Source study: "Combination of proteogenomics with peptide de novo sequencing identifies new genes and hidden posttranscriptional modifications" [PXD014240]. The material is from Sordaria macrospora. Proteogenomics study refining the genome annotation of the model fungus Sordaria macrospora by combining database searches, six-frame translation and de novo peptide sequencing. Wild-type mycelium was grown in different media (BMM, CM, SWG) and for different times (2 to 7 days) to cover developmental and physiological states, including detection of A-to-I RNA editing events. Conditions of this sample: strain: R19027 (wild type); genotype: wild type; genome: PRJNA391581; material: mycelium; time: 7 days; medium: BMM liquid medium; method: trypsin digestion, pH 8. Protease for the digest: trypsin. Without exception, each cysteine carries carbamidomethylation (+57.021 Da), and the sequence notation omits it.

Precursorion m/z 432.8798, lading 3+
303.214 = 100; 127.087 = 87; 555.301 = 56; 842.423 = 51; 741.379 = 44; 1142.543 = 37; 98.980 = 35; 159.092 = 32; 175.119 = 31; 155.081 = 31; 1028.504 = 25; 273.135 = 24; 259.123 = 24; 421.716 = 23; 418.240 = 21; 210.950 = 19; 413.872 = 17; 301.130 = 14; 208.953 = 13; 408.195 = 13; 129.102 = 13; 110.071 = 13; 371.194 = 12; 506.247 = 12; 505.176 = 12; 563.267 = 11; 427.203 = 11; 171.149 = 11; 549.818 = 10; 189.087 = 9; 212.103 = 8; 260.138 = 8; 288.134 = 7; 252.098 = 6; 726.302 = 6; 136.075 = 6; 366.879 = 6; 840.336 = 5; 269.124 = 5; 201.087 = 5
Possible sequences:
1) GPNWTWHDKR (confidence 0.99)
Molecular formula: C59H81N19O15
Calculated mass: 1295.6160 Da
Cleavages seen: 9 of 9
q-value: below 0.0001
Protein: Uncharacterized protein (SMACR_08024, A0A8S8ZP61)
Residues: 187-196
Observed mass: 1295.618 Da
Stretches of unproven order: none
Fragment matches:
110.071 imm H
127.087 a2
155.081 b2
159.092 imm W
175.119 y1
212.103 int PN
252.098 b3-NH3
260.138 int WT-CO
269.124 b3
273.135 int NW-CO
288.134 int WT
301.130 int NW
303.214 y2
371.194 y5^2+
413.872 y9^3+
418.240 y3
421.716 y6^2+
427.203 precursor-NH3^3+
506.247 y7-NH3^2+
555.301 y4
563.267 y8-NH3^2+
741.379 y5
842.423 y6
1028.504 y7
1142.543 y8